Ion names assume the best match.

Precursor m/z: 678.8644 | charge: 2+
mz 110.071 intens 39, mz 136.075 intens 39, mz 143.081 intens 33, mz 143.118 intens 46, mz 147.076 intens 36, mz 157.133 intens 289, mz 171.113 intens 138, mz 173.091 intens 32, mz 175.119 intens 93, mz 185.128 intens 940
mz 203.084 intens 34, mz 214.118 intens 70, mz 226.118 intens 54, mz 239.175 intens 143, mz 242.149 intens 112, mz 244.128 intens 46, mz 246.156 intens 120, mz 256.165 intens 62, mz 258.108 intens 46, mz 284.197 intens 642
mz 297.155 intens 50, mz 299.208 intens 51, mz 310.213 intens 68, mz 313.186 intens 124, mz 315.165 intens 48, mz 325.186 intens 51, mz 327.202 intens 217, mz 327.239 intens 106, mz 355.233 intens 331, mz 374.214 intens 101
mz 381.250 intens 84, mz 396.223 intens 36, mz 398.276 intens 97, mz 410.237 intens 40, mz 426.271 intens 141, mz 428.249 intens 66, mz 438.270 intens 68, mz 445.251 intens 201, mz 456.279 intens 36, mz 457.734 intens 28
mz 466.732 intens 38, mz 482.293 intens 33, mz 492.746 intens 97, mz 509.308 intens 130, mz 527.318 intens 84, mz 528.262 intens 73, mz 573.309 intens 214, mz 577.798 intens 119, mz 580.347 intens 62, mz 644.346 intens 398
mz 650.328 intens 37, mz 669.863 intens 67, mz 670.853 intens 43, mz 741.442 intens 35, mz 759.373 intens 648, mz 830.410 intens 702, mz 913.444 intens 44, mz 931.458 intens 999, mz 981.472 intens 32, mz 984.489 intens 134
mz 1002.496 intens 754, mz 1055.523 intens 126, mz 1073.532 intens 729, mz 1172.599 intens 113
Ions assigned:
175.119	y1 +R
246.156	y2 +A
374.214	y3 +Q
445.251	y4 +A
573.309	y5 +Q
644.346	y6 +A
759.373	y7 +D
830.410	y8 +A
931.458	y9 +T
1002.496	y10 +A
1073.532	y11 +A
1172.599	y12 +V
185.128	b2 +AL
284.197	b3 +V
355.233	b4 +A
426.271	b5 +A
527.318	b6 +T
913.444	y9-H2O
984.489	y10-H2O
492.746	y10-H2O 2+
1055.523	y11-H2O
528.262	y11-H2O 2+
577.798	y12-H2O 2+
509.308	b6-H2O
580.347	b7-H2O
157.133	a2
327.239	a4
398.276	a5
669.863	precursor-H2O 2+
143.081	int(AA)
143.118	int(VA-CO)
171.113	int(VA)
173.091	int(AT)
226.118	int(AAT-H2O)
242.149	int(VAA)
244.128	int(AAT)
258.108	int(ADA)
315.165	int(AATA)
Assignment: ALVAATADAQAQAR
Estimated confidence: confident
Mods: none; Calculated monoisotopic mass: 1355.7157 Da; Error: -1.1 ppm; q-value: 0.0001; Species: Synechocystis sp.; Residues whose order the peaks leave open: A1-L2

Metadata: Organism of origin: Synechocystis sp. PCC 6803 substr. GT-S. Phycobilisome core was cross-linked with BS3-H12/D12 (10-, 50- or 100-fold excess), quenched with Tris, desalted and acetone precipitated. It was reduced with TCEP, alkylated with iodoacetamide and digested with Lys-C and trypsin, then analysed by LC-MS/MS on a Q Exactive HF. Proteolysis was carried out with trypsin. Source instrument: Q Exactive HF.